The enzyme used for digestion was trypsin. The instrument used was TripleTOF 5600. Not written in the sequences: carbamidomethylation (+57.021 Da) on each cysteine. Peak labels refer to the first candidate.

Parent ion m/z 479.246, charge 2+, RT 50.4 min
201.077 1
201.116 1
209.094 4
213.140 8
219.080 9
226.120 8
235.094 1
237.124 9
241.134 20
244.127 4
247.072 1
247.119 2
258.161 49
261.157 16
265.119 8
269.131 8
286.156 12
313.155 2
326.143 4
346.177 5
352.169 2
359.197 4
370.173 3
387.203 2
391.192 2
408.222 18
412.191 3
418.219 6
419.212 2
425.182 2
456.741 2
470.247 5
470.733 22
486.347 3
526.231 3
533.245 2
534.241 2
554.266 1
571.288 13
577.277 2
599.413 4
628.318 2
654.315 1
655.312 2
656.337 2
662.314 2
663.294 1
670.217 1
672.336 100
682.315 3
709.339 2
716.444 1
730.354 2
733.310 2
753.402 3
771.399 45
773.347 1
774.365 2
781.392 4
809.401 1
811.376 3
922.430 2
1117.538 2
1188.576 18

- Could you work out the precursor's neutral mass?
  The expression (m/z − 1.00728) × 2 evaluates to 956.477 Da.

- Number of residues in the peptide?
  7 amino acid residues.

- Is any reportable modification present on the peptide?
  No, there is none to report.

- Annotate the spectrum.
  672.336: y5+, 258.161: a2+, 771.399: y6+, 470.733: parent-NH3++, 408.222: y3+, 261.157: y2+, 571.288: y4+, 286.156: b2+, 237.124: int(TY-CO), 265.119: int(TY), 470.247: parent-H2O++, 244.127: y2-NH3+, 753.402: y6-H2O+, 526.231: int(TYFN), 811.376: b6+, 391.192: y3-NH3+, 387.203: b3+, 655.312: y5-NH3+, 425.182: int(YFN), 554.266: y4-NH3+, 654.315: y5-H2O+

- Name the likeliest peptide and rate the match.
  WVTYFNK (99%)